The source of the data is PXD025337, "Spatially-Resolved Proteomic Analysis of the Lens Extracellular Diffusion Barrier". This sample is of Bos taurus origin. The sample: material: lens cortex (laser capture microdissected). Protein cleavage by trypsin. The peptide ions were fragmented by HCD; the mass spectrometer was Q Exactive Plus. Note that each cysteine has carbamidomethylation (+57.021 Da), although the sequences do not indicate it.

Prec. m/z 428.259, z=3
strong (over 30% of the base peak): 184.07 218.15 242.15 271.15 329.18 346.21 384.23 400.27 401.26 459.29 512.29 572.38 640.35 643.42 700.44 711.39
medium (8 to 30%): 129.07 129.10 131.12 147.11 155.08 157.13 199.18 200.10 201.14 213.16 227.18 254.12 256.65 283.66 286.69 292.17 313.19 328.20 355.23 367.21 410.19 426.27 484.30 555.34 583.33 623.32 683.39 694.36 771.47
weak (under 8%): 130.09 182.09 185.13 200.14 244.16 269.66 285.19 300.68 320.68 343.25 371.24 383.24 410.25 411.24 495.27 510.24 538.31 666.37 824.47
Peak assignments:
y1+: 147.11
y2+: 218.15
y3+: 346.21
y4+: 459.29
y5+: 572.38
y5++: 286.69
y6+: 643.42
y7+: 700.44
y8+: 771.47
b2+: 271.15
b3+: 384.23
b4+: 512.29
b4++: 256.65
b5+: 583.33
b5++: 292.17
b6+: 640.35
b6++: 320.68
b7+: 711.39
b8+: 824.47
y1-H2O+: 129.10
y1-NH3+: 130.09
y2-H2O+: 200.14
y3-H2O+: 328.20
y3-NH3+: 329.18
b2-NH3+: 254.12
b3-NH3+: 367.21
b4-NH3+: 495.27
b5-NH3++: 283.66
b6-NH3+: 623.32
b7-NH3+: 694.36
a4+: 484.30
a5+: 555.34
a7+: 683.39
internal AG: 129.07
internal AL-CO: 157.13
internal AL: 185.13
internal LL-CO: 199.18
internal QA: 200.10
internal LL: 227.18
internal LQ: 242.15
internal LQA: 313.19
internal LLQ: 355.23
Call: NRLQAGALLQAK
Estimated confidence: confident, 99%
Calculated mass: 1281.7517 Da
Bonds covered: 10 of 11
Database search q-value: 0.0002
Protein's organism: Bos taurus
Observed mass: 1281.755 Da
Order taken from the database: N1-R2